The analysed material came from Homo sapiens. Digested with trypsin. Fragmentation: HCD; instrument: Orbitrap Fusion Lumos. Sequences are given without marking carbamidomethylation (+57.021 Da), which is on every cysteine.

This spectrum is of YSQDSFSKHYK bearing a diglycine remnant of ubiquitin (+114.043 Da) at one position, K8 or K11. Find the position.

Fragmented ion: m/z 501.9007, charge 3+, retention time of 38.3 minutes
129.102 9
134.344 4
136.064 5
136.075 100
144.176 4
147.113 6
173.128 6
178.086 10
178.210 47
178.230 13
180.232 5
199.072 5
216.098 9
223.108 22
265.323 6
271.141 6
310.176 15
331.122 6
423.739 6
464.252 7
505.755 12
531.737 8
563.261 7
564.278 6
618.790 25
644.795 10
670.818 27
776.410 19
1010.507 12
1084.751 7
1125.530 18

Assigned site K8: YSQDSFSK[GG]HYK. There is a fit between y1 at 147.113 and y2 at 310.176 and K8, and none between y1 at 147.113 and y2 at 310.176 and K11.

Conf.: secure
Annotated peaks:
y1-H2O 129.10
imm Y 136.08
y1 147.11
internal-SQ 216.10
a2 223.11
y2 310.18
internal-SQD 331.12
y7 2+ 505.76
internal-SFSK[GG] 564.28
y9-NH3 2+ 618.79
y10 2+ 670.82
y5 776.41
y7 1010.51
y8 1125.53